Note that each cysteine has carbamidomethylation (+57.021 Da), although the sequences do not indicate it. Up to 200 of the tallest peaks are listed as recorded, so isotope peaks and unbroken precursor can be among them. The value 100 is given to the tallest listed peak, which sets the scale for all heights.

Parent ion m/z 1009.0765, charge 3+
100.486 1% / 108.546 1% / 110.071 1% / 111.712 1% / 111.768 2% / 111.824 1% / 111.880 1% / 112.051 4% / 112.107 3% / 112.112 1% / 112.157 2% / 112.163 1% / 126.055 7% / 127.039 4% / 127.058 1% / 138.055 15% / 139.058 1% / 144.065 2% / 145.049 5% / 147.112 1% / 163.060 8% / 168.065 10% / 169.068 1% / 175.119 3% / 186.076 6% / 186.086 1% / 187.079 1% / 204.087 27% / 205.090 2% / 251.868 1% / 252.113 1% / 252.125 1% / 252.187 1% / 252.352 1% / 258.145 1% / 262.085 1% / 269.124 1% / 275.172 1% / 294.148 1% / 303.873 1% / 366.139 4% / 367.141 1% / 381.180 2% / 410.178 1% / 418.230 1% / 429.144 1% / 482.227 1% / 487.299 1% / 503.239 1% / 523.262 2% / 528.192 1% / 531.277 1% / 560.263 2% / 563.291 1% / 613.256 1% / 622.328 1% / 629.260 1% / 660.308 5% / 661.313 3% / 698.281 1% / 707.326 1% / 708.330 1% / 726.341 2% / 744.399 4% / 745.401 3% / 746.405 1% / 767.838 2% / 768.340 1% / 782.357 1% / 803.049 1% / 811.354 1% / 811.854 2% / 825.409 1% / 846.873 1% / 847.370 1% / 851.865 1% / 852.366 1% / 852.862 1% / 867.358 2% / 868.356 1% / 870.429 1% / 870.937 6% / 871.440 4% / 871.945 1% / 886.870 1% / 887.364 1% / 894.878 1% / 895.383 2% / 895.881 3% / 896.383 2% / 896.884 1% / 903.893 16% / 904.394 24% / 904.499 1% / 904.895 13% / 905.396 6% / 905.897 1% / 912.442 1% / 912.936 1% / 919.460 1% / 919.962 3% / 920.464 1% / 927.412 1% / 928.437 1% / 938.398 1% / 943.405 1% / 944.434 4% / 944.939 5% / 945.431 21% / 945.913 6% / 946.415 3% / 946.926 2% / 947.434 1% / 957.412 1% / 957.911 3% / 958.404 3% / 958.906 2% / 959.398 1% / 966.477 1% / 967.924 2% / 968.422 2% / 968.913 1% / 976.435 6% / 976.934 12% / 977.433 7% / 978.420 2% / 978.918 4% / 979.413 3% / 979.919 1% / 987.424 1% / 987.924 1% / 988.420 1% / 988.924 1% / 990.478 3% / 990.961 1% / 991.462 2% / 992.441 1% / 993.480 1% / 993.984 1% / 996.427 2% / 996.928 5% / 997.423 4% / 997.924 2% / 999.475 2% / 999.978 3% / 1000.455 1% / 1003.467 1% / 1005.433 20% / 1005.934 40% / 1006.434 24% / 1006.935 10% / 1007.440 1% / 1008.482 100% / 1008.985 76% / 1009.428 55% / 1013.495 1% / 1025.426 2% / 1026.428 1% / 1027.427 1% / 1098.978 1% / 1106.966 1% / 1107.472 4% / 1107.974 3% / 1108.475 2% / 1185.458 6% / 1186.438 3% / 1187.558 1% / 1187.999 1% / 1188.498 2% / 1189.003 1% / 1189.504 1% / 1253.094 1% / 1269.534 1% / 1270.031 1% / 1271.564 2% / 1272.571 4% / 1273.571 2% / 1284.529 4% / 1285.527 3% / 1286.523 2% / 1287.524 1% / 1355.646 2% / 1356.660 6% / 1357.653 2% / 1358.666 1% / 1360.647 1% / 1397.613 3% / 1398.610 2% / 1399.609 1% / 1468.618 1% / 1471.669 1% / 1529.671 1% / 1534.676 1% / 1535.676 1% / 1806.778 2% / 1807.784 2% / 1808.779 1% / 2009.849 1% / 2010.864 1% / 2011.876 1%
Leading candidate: N(HexNAc2Hex5)ASHLVCSACFGPCAR as its M+2 isotope
Certainty: probable
Other candidates: none in contention
PTMs: an N-glycan of composition HexNAc2Hex5 on N1
Elemental formula: C119H191N27O58S3
Share of listed intensity explained: 37%
Bond coverage: 13 of 15
Peaks accounted for: 110.071 = H immonium | 138.055 = oxonium HexNAc fragment | 139.058 = oxonium HexNAc fragment isotope | 144.065 = oxonium HexNAc fragment | 168.065 = oxonium HexNAc-2H2O | 169.068 = oxonium HexNAc-2H2O isotope | 175.119 = y1 | 186.076 = oxonium HexNAc-H2O | 187.079 = oxonium HexNAc-H2O isotope | 204.087 = oxonium HexNAc | 205.090 = oxonium HexNAc isotope | 252.125 = y4^2 | 366.139 = oxonium HexHexNAc | 367.141 = oxonium HexHexNAc isotope | 503.239 = y4 | 523.262 = b5 | 528.192 = oxonium Hex2HexNAc | 560.263 = y5 | 622.328 = b6 | 707.326 = y6 | 708.330 = y6 isotope | 767.838 = y13^2 | 768.340 = y13^2 isotope | 811.354 = y14^2 | 811.854 = y14^2 isotope | 846.873 = y15^2 | 847.370 = y15^2 isotope | 867.358 = y7 | 868.356 = y7 isotope | 903.893 = Y0^2 | 904.394 = Y0^2 isotope | 904.895 = Y0^2 2nd isotope | 905.396 = Y0^2 3rd isotope | 938.398 = y8 | 1005.433 = Y1^2 | 1005.934 = Y1^2 isotope | 1006.434 = Y1^2 2nd isotope | 1006.935 = Y1^2 3rd isotope | 1025.426 = y9 | 1026.428 = y9 isotope | 1027.427 = y9 2nd isotope | 1106.966 = Y2^2 | 1107.472 = Y2^2 isotope | 1107.974 = Y2^2 2nd isotope | 1108.475 = Y2^2 3rd isotope | 1185.458 = y10 | 1187.999 = Y3^2 | 1188.498 = Y3^2 isotope | 1189.003 = Y3^2 2nd isotope | 1189.504 = Y3^2 3rd isotope | 1284.529 = y11 | 1285.527 = y11 isotope | 1286.523 = y11 2nd isotope | 1287.524 = y11 3rd isotope | 1397.613 = y12 | 1398.610 = y12 isotope | 1399.609 = y12 2nd isotope | 1534.676 = y13 | 1535.676 = y13 isotope | 1806.778 = Y0 | 1807.784 = Y0 isotope | 1808.779 = Y0 2nd isotope

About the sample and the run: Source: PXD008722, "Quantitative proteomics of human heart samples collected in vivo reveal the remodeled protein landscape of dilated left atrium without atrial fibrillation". The origin of the sample is Homo sapiens. Sample details: material: right atrium biopsy; clinical group: mitral valve regurgitation; fraction: 7. Enzyme: trypsin. Fragment spectra were generated by HCD and measured on Q Exactive.